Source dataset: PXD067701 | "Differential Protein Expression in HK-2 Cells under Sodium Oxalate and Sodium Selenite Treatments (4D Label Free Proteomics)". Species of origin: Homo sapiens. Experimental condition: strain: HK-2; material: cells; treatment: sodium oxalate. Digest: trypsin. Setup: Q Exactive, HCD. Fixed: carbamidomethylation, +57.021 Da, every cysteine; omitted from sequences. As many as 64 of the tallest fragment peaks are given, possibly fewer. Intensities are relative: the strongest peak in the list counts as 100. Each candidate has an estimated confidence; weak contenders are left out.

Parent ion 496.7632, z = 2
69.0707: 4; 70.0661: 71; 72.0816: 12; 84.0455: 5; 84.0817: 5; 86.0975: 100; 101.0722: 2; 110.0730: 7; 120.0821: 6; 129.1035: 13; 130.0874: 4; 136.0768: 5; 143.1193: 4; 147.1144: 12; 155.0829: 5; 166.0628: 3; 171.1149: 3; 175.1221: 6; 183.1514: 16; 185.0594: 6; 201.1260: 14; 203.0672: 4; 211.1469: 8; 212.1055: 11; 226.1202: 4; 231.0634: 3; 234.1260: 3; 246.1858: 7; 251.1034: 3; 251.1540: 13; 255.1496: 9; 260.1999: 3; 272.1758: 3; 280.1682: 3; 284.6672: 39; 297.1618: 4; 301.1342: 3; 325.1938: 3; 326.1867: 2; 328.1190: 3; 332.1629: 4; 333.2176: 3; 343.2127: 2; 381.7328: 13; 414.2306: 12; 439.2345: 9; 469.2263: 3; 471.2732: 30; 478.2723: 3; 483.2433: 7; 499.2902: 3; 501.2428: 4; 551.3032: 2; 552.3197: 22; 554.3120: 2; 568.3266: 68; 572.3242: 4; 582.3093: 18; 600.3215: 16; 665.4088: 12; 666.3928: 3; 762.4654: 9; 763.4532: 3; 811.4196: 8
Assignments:
y1: 175.1221
y3: 439.2345
y4: 552.3197
y5: 665.4088
y6: 762.4654
y6^2: 381.7328
b2: 231.0634
b3: 328.1190
a2: 203.0672
imm(P): 70.0661
imm(L/I): 86.0975
imm(Y): 136.0768
Ranking: {"DDPLLTYR": 0.60}